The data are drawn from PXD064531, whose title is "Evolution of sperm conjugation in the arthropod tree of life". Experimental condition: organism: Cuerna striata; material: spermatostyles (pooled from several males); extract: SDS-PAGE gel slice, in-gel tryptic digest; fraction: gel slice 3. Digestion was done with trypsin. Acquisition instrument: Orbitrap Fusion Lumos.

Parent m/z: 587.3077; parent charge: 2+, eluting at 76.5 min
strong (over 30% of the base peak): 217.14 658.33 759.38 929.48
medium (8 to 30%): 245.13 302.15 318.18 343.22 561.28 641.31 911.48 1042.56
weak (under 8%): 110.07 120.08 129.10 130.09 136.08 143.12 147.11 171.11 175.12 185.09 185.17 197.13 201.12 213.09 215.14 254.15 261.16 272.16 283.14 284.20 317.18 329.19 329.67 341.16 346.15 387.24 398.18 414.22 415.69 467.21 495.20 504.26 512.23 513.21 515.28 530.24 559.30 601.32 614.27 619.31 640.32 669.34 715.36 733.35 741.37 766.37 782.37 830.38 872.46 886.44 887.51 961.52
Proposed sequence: MIGLTPGWGNK
Probability: 99%
Calculated mass: 1172.6012 Da
Mass error: -0.3 ppm
Intensity explained: 75%
Bond coverage: 9 of 10
From protein: glutamate dehydrogenase [NAD(P)(+)] (g.38280, A0A1B6EWB4)
Protein positions: 278-288
Observed mass: 1172.601 Da
Residues the ladder does not order: M1-I2
Marked peaks: 129.10 y1-H2O, 130.09 y1-NH3, 143.12 internal IG-CO, 147.11 y1, 171.11 internal IG, 197.13 internal LT-H2O, 215.14 internal LT, 217.14 a2, 245.13 b2, 254.15 internal GLT-H2O, 261.16 y2, 272.16 internal GLT, 284.20 internal IGL, 302.15 b3, 318.18 y3, 329.67 y6(2+), 341.16 internal PGW, 398.18 internal PGWG, 504.26 y4, 512.23 internal PGWGN, 561.28 y5, 641.31 y6-NH3, 658.33 y6, 741.37 y7-H2O, 759.38 y7, 872.46 y8, 911.48 y9-H2O, 929.48 y9